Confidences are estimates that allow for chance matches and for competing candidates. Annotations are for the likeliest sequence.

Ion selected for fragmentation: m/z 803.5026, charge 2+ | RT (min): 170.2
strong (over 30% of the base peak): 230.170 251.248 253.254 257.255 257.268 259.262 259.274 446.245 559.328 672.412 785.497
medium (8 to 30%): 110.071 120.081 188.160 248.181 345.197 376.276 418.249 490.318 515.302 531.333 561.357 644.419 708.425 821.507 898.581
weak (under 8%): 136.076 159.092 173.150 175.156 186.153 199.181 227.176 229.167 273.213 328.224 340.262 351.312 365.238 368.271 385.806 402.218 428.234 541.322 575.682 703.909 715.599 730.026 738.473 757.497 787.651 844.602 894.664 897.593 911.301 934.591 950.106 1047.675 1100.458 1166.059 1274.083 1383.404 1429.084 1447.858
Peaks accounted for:
  376.276 y(1)
  490.318 y(2)
  561.357 y(3)
  708.425 y(4)
  821.507 y(5)
  934.591 y(6)
  1047.675 y(7)
  345.197 b(1)
  446.245 b(2)
  559.328 b(3)
  672.412 b(4)
  785.497 b(5)
  898.581 b(6)
  428.234 b(2)-H2O
  541.322 b(3)-H2O
  418.249 a(2)
  531.333 a(3)
  644.419 a(4)
  757.497 a(5)
  328.224 internal-TII
  340.262 internal-IIL
  120.081 Imm-F
  230.170 whole tag
Top candidate: [TMT6plex]-DTIILIFANK[TMT6plex] - almost certain
Mods: a TMT 6/10/11-plex tag on the N-terminus and a TMT 6/10/11-plex tag on K10
Molecular formula: C70[13C]8H130N14[15N]2O19
Mass error: -0.0 ppm
Bond coverage: 9 of 9
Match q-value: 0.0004
Source protein: ADP-ribosylation factor 6 (MGAL_10B039257, A0A8B6EIX8)
Position in protein: 114-123
Precursor neutral mass: 1604.991 Da

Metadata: The biological material was derived from Mytilus galloprovincialis. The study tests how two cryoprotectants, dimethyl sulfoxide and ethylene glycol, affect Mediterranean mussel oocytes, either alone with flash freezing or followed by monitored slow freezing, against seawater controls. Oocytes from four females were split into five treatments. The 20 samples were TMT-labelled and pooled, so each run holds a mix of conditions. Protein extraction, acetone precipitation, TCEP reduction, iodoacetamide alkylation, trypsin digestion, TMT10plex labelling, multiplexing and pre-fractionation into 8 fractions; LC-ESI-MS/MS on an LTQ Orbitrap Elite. The sample: material: oocytes; multiplexed conditions: seawater control, DMSO 1.5 M, ethylene glycol 1.5 M, each cryoprotectant with flash freezing or monitored slow freezing; fraction: 8. The protease used was trypsin. MS instrument: LTQ Orbitrap Elite.